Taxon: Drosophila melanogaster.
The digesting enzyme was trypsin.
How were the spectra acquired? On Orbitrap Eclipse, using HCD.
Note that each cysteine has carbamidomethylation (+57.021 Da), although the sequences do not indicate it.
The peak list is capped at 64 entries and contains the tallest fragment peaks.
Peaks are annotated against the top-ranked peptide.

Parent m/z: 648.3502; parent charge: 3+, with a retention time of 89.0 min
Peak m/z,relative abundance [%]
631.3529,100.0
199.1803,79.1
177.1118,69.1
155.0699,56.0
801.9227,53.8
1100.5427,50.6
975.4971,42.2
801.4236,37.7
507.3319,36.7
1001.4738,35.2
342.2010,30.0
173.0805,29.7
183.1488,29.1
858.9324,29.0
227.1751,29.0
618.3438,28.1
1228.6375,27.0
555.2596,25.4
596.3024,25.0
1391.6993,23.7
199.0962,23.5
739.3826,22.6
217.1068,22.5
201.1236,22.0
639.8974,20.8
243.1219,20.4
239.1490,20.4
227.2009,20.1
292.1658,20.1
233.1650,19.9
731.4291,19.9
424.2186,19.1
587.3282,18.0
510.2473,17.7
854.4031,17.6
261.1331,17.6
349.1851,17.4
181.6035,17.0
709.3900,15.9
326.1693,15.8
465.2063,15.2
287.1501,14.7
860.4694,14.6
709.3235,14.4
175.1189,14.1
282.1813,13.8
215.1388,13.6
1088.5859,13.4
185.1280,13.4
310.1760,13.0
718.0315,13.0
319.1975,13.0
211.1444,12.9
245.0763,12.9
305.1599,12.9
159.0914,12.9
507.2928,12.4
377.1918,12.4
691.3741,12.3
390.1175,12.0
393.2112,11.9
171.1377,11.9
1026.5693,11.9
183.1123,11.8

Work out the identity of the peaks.
a(2) 199.1803 | y(13)²⁺+i 801.9227 | y(9) 1100.5427 | y(13)²⁺ 801.4236 | y(8) 1001.4738 | b(3) 342.2010 | y(14)²⁺ 858.9324 | b(2) 227.1751 | y(10) 1228.6375 | y(4) 555.2596 | y(11) 1391.6993 | y(6) 739.3826 | y(2)-H2O 292.1658 | y(3) 424.2186 | y(7) 854.4031 | internal LDP 326.1693 | y(2) 310.1760

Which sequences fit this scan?
ILDPIYKVFDAIMNYK
Confidence: 0.99

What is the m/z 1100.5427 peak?
The ion observed at m/z 1100.5427 is y(9). It represents the last 9 residues (VFDAIMNYK), charge 1+.